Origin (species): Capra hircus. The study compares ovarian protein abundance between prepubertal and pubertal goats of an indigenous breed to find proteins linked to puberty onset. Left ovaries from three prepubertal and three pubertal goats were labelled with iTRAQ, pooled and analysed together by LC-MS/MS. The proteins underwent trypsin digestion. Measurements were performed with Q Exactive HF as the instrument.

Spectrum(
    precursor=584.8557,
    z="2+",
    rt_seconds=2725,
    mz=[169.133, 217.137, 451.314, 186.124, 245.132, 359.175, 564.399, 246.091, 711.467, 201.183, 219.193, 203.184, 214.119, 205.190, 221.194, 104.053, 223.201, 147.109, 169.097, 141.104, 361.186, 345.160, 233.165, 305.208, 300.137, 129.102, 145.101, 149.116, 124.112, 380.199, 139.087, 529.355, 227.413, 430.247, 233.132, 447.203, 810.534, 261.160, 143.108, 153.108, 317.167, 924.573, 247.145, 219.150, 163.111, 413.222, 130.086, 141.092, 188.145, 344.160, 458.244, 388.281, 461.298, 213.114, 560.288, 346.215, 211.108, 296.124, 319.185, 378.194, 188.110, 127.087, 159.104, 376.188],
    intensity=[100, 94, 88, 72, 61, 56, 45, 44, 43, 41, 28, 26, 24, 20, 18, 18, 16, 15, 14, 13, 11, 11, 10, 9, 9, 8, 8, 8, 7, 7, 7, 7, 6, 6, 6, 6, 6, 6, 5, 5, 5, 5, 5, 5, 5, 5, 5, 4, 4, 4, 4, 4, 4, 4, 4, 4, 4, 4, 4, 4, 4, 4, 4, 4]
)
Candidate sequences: {"LMNVFLK(+304.21)": 0.95}
Formula: C48[13C]7H93N12[15N]O12S; Monoisotopic mass: 1167.6993 Da; Precursor mass error: -2.1 ppm; Intensity explained: 41%; Bonds covered: 5 of 6; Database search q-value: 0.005; Precursor neutral mass: 1167.697 Da; Order taken from the database: L1-M2
Ions assigned:
- 104.053: imm M
- 217.137: a2+
- 245.132: b2+
- 345.160: internal MNV
- 359.175: b3+
- 361.186: internal NVF
- 430.247: a4+
- 451.314: y1+
- 458.244: b4+
- 564.399: y2+
- 711.467: y3+
- 810.534: y4+
- 924.573: y5+